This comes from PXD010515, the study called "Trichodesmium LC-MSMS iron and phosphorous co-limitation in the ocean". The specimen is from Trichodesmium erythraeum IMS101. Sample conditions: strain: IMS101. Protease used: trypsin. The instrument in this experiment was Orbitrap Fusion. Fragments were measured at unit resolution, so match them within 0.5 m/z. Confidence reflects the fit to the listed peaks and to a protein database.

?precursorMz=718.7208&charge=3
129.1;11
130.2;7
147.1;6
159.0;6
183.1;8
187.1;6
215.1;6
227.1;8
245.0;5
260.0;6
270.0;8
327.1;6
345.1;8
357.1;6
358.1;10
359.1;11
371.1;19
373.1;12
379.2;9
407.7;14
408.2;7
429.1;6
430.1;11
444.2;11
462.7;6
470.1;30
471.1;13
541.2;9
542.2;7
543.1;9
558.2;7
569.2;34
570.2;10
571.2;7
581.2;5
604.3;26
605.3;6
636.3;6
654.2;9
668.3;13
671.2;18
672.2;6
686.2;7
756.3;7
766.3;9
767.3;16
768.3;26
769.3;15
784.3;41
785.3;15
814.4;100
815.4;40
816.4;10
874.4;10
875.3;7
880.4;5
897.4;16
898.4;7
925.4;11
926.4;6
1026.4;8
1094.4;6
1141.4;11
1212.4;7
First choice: LKDQGEILEDAQPIC(+57.02)VVVK
Estimated confidence: 0.99
Mods: carbamidomethylation on C15 | Error: +0.2 ppm | Bond coverage: 13 of 18 | Taxon: Trichodesmium erythraeum | Precursor neutral mass: 2153.141 Da | Residues the ladder does not order: L1-D3, Q4-E6
Labelled peaks:
y1 147.1
y3 345.1
y4 444.2
y5 604.3
y6++ 359.1
y7 814.4
y7++ 407.7
y12++ 686.2
b3 357.1
b6 671.2
b7 784.3
b8 897.4
b9 1026.4
b10 1141.4
b11 1212.4
y1-H2O 129.1
y3-H2O 327.1
y8-NH3 925.4
b6-NH3 654.2
b7-H2O 766.3
b8-NH3 880.4
a7 756.3
y5 isotope 605.3
b6 isotope 672.2
b7 isotope 785.3
y7 isotope 815.4
b8 isotope 898.4
y8-NH3 isotope 926.4